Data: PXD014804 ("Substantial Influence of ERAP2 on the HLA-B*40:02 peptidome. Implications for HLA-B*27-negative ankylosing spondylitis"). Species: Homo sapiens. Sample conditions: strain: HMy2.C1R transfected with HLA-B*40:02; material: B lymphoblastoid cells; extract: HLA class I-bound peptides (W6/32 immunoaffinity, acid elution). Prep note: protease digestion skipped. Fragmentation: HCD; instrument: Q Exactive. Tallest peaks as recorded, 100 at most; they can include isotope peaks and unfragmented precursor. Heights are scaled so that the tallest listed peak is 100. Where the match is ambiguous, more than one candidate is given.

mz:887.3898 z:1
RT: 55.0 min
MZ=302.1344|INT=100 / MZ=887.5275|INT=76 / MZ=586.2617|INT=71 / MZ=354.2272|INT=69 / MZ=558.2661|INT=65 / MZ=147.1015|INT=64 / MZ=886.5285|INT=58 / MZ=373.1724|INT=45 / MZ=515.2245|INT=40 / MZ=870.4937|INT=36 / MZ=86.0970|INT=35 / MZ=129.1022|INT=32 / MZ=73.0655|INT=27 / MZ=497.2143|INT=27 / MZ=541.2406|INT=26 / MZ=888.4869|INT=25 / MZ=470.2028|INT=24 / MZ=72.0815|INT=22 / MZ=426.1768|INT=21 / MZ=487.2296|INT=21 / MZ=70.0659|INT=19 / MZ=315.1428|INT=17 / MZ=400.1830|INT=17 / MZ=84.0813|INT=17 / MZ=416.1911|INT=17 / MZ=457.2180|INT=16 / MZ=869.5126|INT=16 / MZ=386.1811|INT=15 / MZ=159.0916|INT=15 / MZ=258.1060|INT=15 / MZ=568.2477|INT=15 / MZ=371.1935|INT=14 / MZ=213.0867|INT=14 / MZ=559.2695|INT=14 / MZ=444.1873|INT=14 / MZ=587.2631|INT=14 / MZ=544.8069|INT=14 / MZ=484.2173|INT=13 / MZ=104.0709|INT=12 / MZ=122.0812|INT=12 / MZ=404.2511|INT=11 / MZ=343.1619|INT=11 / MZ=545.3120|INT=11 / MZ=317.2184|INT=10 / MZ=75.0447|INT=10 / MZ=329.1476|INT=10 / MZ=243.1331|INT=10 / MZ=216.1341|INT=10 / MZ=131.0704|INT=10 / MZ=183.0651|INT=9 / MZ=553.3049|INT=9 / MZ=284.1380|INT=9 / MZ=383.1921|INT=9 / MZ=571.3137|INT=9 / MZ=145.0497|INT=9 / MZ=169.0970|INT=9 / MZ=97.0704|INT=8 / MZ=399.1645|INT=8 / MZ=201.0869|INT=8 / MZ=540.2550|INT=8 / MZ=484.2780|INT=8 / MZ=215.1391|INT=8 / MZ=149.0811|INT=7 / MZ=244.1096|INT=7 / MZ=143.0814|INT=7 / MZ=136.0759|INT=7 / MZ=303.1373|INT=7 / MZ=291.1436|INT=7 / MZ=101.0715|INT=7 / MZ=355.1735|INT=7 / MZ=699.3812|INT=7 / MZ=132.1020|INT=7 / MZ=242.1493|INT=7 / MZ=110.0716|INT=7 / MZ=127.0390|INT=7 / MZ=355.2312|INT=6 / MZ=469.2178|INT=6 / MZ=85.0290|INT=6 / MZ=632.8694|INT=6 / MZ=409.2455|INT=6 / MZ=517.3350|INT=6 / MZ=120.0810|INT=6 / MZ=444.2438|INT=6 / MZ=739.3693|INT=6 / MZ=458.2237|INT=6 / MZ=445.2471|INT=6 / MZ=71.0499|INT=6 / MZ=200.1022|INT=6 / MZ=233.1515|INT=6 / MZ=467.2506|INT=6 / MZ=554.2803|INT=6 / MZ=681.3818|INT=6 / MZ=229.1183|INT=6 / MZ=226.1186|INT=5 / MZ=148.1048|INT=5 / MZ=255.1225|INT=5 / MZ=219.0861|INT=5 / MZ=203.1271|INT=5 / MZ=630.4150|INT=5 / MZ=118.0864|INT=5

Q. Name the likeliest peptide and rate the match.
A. AEGWAAPDA
Posterior probability: 90%
Also possible: AAEGWAAPD (5%)
More than one sequence is compatible with the scan.

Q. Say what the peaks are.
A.
302.1344	y3
586.2617	b6
558.2661	a6
373.1724	y4
515.2245	b5
497.2143	b5-H2O
426.1768	b4-H2O
487.2296	a5
70.0659	imm. P
315.1428	int. GWA
416.1911	a4
386.1811	int. GWAA
159.0916	imm. W
258.1060	b3
568.2477	b6-H2O
559.2695	a6 iso1
444.1873	b4
587.2631	b6 iso1
201.0869	b2
303.1373	y3 iso1

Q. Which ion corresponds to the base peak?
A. m/z 302.1344 corresponds to y3, i.e. the last 3 residues (PDA), charge 1+.

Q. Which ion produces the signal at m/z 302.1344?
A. The ion y3 gives the peak at m/z 302.1344; it corresponds to the last 3 residues (PDA), charge 1+.